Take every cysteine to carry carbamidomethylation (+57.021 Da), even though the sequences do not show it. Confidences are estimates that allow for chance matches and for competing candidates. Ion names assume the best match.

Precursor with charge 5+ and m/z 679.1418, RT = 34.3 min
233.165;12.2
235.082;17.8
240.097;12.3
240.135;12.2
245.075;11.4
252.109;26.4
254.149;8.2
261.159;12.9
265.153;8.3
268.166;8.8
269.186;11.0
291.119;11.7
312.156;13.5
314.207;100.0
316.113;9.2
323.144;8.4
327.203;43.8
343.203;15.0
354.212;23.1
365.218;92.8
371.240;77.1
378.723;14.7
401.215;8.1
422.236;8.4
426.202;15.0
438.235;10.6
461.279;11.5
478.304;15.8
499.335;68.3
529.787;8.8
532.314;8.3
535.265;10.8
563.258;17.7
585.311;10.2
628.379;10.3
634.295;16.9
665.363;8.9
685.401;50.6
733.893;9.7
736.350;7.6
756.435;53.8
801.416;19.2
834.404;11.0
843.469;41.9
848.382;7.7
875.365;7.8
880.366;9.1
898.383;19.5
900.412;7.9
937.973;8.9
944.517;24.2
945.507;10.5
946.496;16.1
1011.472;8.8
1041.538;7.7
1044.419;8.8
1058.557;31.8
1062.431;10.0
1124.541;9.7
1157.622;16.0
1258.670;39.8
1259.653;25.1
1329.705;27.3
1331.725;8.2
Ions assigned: 371.240 = y3 | 499.335 = y4 | 628.379 = y5 | 685.401 = y6 | 343.203 = y6²⁺ | 756.435 = y7 | 378.723 = y7²⁺ | 843.469 = y8 | 422.236 = y8²⁺ | 944.517 = y9 | 1058.557 = y10 | 529.787 = y10²⁺ | 1157.622 = y11 | 1258.670 = y12 | 1329.705 = y13 | 665.363 = y13²⁺ | 733.893 = y14²⁺ | 946.496 = y18²⁺ | 327.203 = b3 | 354.212 = y3-NH3 | 1041.538 = y10-NH3 | 937.973 = y18-NH3²⁺ | 848.382 = b15-NH3²⁺ | 252.109 = int NH | 312.156 = int PDV | 323.144 = int NHA | 426.202 = int PDVN | 563.258 = int PDVNH | 634.295 = int PDVNHA
Candidates, best first: {"NVIIWGNHSSTQYPDVNHATVNTSAGEKPVR": "good, 90%"}
PTMs: none
Elemental formula: C147H227N45O48
Mass error: +0.6 ppm
Explained intensity: 56%
Neutral mass: 3390.673 Da
Order taken from the database: N1-I3, I4-Y13, P14-N17, P29-R31

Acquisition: Enzyme: trypsin. Method used for fragmentation: HCD.